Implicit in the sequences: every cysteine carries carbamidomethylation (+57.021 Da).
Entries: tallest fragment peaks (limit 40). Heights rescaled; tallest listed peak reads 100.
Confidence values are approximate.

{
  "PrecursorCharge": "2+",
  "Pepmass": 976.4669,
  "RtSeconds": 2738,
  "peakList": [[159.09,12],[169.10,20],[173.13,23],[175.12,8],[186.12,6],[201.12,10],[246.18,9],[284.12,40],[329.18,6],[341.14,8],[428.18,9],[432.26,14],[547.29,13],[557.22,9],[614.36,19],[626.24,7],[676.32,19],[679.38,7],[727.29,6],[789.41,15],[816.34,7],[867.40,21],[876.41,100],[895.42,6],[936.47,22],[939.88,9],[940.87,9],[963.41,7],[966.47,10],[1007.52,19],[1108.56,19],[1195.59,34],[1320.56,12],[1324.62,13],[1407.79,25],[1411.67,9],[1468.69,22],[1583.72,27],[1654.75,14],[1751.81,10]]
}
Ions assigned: 159.09 immonium W, 169.10 int. PA, 173.13 a2, 201.12 b2, 246.18 y2, 284.12 int. PAD, 341.14 int. PADG, 428.18 int. PADGS, 432.26 y3, 547.29 y4, 557.22 int. PADGSE, 676.32 y5, 789.41 y6, 867.40 y16-H2O++, 876.41 y16++, 936.47 y7, 1007.52 y8, 1108.56 y9, 1195.59 y10, 1324.62 y11, 1411.67 y12, 1468.69 y13, 1583.72 y14, 1654.75 y15, 1751.81 y16
Best hit: SLPADGSESTAFIEDWVK
Certainty: 99%
Mods: none; Calculated monoisotopic mass: 1950.9211 Da; Matched intensity: 78%; Backbone bonds with an ion: 15 of 17; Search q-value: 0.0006; Residues whose order the peaks leave open: S1-L2, V17-K18

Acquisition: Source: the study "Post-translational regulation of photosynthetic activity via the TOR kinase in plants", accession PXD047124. Species of origin: Nicotiana benthamiana. Experimental condition: material: leaf; treatment: AZD-8055 (TOR inhibitor); dose: 10 µM. The protein sample was treated with trypsin for digestion. Measured on Q Exactive (HCD).